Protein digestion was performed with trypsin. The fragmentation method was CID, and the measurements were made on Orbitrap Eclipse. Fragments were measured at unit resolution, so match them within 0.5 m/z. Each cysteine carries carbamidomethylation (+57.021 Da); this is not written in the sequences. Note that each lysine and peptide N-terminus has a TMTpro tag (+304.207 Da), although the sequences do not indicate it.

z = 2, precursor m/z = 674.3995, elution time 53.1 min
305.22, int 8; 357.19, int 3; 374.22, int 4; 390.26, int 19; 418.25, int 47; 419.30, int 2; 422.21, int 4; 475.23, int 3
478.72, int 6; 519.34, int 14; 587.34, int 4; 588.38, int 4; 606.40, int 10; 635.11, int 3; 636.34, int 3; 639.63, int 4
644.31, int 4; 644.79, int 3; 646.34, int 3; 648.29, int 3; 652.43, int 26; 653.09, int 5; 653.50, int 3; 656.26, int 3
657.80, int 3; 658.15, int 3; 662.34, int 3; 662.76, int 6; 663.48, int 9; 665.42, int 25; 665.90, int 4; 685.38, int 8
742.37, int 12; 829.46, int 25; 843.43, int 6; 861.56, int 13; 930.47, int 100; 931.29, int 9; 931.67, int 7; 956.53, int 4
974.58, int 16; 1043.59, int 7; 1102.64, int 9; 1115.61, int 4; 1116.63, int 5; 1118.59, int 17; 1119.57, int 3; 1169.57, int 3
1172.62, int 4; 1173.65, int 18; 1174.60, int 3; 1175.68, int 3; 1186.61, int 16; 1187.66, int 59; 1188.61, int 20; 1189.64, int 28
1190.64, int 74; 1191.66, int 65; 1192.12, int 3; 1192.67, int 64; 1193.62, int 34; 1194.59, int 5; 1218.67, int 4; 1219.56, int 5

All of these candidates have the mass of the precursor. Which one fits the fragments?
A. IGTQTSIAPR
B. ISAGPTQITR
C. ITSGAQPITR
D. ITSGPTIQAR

Answer: D
b and y ions with a match: 5 for A, 5 for B, 9 for C and 14 for D.

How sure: 99%
Assigned peaks: y3-NH3 = 357.19 | y3 = 374.22 | a1 = 390.26 | b1 = 418.25 | b1 isotope = 419.30 | b2 = 519.34 | b3 = 606.40 | b4 = 663.48 | precursor-H2O++ = 665.42 | y6 = 685.38 | y7 = 742.37 | y8 = 829.46 | b6-H2O = 843.43 | b6 = 861.56 | y9 = 930.47 | y9 isotope = 931.29 | b7-H2O = 956.53 | b7 = 974.58 | b8 = 1102.64 | b9 = 1173.65 | b9 isotope = 1174.60